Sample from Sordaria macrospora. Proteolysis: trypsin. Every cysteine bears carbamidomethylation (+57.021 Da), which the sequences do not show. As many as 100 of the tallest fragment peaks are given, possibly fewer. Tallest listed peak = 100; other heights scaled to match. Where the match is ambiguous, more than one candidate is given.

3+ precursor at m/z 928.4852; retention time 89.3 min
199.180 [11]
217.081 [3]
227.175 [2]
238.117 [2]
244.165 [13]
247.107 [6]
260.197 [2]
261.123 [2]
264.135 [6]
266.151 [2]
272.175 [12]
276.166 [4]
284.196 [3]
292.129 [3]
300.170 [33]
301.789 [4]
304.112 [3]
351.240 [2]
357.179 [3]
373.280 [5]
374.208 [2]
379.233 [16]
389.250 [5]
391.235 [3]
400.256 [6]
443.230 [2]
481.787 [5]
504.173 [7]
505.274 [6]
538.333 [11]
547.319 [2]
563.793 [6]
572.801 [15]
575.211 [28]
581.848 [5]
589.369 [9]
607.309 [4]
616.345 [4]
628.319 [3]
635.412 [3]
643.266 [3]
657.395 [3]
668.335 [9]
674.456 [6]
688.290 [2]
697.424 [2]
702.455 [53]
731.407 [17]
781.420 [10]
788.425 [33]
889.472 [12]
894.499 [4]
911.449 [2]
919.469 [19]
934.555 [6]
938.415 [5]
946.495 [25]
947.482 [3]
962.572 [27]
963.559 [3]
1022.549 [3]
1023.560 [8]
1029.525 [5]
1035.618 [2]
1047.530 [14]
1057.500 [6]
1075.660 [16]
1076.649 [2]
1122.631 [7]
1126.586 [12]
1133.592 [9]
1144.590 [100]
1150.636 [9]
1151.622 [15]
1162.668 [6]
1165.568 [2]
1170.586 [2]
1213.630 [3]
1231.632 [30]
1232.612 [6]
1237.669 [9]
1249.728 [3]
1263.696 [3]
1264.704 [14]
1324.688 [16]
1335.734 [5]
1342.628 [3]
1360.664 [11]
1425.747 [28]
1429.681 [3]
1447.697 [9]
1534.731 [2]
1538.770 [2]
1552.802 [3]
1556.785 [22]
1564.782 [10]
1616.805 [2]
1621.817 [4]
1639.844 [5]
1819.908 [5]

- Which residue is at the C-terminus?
  R, arginine.

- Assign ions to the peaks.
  {"internal IL-28": 199.180, "internal SE": 217.081, "internal IL": 227.175, "internal PY": 261.123, "b3": 266.151, "y2": 276.166, "internal SSE": 304.112, "a4": 351.240, "internal PTGT": 357.179, "internal LPY": 374.208, "b4": 379.233, "y3": 389.250, "y5": 547.319, "y12-18^2": 563.793, "y12^2": 572.801, "b6": 589.369, "y13-18^2": 607.309, "y6-18": 616.345, "a7": 674.456, "internal PILPYL": 697.424, "b7": 702.455, "y7": 731.407, "y8": 788.425, "y9": 889.472, "y19^2": 911.449, "y10": 946.495, "b9": 962.572, "y11-18": 1029.525, "y11": 1047.530, "b10": 1075.660, "y12-18": 1126.586, "y12": 1144.590, "b11": 1162.668, "y13-18": 1213.630, "y13": 1231.632, "b12": 1249.728, "y14": 1360.664, "y15-18": 1429.681, "y15": 1447.697, "y16": 1534.731, "b15": 1552.802, "b16": 1639.844}

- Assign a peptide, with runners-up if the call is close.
  PPALPILPYLSSSSESPTGTGPSSALTR [confident, 99%]

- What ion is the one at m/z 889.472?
  The identity of the m/z 889.472 peak is y9: the last 9 residues (TGPSSALTR), charge 1+.

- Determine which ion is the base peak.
  m/z 1144.590 represents y12, namely the last 12 residues (PTGTGPSSALTR), charge 1+.

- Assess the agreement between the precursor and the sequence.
  The deviation from the calculated m/z of 928.4869 is -1.8 ppm.